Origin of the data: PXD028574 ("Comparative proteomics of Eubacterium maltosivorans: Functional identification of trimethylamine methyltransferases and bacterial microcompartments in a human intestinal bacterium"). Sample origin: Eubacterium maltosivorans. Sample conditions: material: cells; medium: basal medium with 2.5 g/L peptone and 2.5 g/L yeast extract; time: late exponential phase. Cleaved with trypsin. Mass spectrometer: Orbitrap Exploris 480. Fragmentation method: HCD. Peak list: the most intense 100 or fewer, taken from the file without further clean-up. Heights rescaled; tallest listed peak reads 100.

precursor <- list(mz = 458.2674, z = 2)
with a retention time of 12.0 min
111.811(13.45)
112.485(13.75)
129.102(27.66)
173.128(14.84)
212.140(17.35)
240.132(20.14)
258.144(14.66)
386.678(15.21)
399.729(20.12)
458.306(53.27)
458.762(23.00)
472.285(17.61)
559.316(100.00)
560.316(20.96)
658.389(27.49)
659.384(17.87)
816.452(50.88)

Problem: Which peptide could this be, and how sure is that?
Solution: VGTVSLSPR
P(correct): 0.99

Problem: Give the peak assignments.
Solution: 559.316 y5, 816.452 y8, 129.102 a2, 658.389 y6, 560.316 y5 13C, 240.132 b3-H2O, 472.285 y4, 258.144 b3

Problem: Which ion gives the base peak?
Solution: Peak at m/z 559.316, assigned y5: the last 5 residues (SLSPR), charge 1+.

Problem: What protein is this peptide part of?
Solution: Glutamine-dependent NAD(+) synthetase (nadE, A0A4P9C8P2), residues 615 to 623.

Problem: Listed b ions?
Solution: b3.

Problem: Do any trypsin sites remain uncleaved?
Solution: Missed sites: 0.